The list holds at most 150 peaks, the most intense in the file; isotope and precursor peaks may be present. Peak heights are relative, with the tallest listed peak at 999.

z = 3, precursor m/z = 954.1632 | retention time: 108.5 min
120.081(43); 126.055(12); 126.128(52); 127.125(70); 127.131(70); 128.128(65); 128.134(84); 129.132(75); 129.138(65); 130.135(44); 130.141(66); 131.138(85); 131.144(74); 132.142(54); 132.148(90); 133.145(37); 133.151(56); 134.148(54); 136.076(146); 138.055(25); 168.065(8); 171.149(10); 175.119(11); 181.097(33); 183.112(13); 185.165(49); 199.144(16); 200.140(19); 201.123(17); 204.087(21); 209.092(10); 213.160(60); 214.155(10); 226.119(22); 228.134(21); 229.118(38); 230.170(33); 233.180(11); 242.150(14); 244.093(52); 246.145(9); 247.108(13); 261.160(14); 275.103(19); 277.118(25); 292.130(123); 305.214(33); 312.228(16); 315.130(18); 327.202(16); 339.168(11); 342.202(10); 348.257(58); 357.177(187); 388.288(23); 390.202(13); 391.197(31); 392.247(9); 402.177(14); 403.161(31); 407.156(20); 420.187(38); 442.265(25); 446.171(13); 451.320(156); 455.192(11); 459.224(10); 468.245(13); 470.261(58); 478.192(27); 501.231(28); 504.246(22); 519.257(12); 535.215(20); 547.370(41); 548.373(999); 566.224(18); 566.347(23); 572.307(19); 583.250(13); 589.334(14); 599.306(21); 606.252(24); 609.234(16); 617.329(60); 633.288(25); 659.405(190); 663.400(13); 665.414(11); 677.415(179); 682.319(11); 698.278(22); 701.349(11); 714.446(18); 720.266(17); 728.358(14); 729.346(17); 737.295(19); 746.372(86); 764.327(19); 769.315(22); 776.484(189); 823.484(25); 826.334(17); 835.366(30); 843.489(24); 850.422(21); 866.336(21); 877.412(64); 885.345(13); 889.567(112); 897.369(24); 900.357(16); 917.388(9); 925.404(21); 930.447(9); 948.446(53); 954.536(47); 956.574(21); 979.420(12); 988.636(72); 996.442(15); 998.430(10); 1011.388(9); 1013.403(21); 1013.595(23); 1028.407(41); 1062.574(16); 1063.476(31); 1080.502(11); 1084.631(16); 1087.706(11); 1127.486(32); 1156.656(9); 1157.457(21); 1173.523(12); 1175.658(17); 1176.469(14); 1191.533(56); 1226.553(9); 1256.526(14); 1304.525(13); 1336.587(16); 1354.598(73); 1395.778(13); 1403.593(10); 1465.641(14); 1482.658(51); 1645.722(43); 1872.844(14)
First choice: LDQLFEMADQYQYQVVLVEPK(tmtpro)
Reliability: confident, 99%
Calculated monoisotopic mass: 2859.4689 Da | Matched intensity: 78% | Bond coverage: 19 of 20 | Taxon: Rattus norvegicus | Observed mass: 2859.468 Da
Explained peaks: [(451.32, "y1"), (548.37, "y2"), (677.42, "y3"), (776.48, "y4"), (889.57, "y5"), (988.64, "y6"), (1087.71, "y7"), (229.12, "b2"), (357.18, "b3"), (470.26, "b4"), (617.33, "b5"), (746.37, "b6"), (877.41, "b7"), (948.45, "b8"), (1063.48, "b9"), (1191.53, "b10"), (1354.60, "b11"), (1482.66, "b12"), (1645.72, "b13"), (1872.84, "b15"), (659.41, "y3-H2O"), (339.17, "b3-H2O"), (728.36, "b6-H2O"), (729.35, "b6-NH3"), (930.45, "b8-H2O"), (1173.52, "b10-H2O"), (1336.59, "b11-H2O"), (1465.64, "b12-NH3"), (201.12, "a2"), (442.27, "a4"), (589.33, "a5"), (171.15, "VV-CO internal"), (185.17, "VL-CO internal"), (199.14, "VV internal"), (200.14, "QV-CO internal"), (213.16, "VL internal"), (214.16, "QL-CO internal"), (228.13, "QV internal"), (242.15, "QL internal"), (244.09, "DQ internal"), (261.16, "LF internal"), (277.12, "FE internal"), (292.13, "QY internal"), (312.23, "VVL internal"), (315.13, "ADQ internal"), (327.20, "QVV internal"), (342.20, "LVE internal"), (390.20, "LFE internal"), (391.20, "YQV internal"), (407.16, "DQY internal"), (420.19, "QYQ internal"), (446.17, "MADQ internal"), (455.19, "YQY internal"), (478.19, "ADQY internal"), (504.25, "DQLF internal"), (519.26, "QYQV internal"), (535.22, "DQYQ internal"), (583.25, "QYQY internal"), (120.08, "imm(F)"), (136.08, "imm(Y)"), (305.21, "intact tag"), (126.13, "reporter ion"), (127.13, "reporter ion"), (127.13, "reporter ion"), (128.13, "reporter ion"), (128.13, "reporter ion"), (129.13, "reporter ion"), (129.14, "reporter ion"), (130.14, "reporter ion"), (130.14, "reporter ion"), (131.14, "reporter ion"), (131.14, "reporter ion"), (132.14, "reporter ion"), (132.15, "reporter ion"), (133.15, "reporter ion"), (133.15, "reporter ion"), (134.15, "reporter ion")]

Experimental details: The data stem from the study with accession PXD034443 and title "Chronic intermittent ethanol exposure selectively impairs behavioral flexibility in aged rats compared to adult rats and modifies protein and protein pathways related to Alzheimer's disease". The analysed material came from Rattus norvegicus. Sample conditions: material: hippocampus; time: young adult (8 weeks old at start); tmt mix: ethanol gavage and water gavage rats; fraction: 22. Cleaved with trypsin. Acquisition instrument: Q Exactive HF.